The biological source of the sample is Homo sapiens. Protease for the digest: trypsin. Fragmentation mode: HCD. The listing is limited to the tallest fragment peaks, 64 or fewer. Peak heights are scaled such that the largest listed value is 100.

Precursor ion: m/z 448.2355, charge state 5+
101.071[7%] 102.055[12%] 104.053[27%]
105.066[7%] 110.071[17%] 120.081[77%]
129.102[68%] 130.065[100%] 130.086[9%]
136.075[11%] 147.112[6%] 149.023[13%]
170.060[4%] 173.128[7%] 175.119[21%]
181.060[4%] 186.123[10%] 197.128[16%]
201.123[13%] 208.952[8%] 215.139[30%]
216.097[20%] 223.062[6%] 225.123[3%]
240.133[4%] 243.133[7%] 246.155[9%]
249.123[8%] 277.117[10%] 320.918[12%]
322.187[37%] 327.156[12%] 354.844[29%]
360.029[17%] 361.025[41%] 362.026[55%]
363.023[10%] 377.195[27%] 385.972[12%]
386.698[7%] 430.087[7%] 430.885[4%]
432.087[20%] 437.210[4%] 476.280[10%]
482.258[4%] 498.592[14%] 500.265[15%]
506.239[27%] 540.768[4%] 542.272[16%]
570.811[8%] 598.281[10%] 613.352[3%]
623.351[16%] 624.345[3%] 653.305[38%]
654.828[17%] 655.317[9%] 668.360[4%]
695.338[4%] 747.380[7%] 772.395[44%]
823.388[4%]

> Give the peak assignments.
175.119 = y(1) +R, 322.187 = y(2) +F, 437.210 = y(3) +D, 823.388 = y(6) +EEK, 540.768 = y(8)++ +EK, 598.281 = y(9)++ +D, 654.828 = y(10)++ +I, 747.380 = y(12)++ +GK, 498.592 = y(12)+++, 542.272 = y(13)+++ +M, 500.265 = b(4), 613.352 = b(5) +L, 772.395 = b(13)++, 482.258 = b(4)-H2O, 570.811 = b(10)-NH3++, 102.055 = immonium E, 104.053 = immonium M, 120.081 = immonium F

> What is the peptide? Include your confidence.
KLEELMGKIDEKEEKDFR (prob. 0.99)

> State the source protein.
Izumo sperm-egg fusion protein 3 (IZUMO3, Q5VZ72), residues 219 to 236.

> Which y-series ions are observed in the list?
y1, y2, y3, y6, y8, y9, y10, y12 and y13.

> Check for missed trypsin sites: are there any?
4, located after K1, K8, K12 and K15.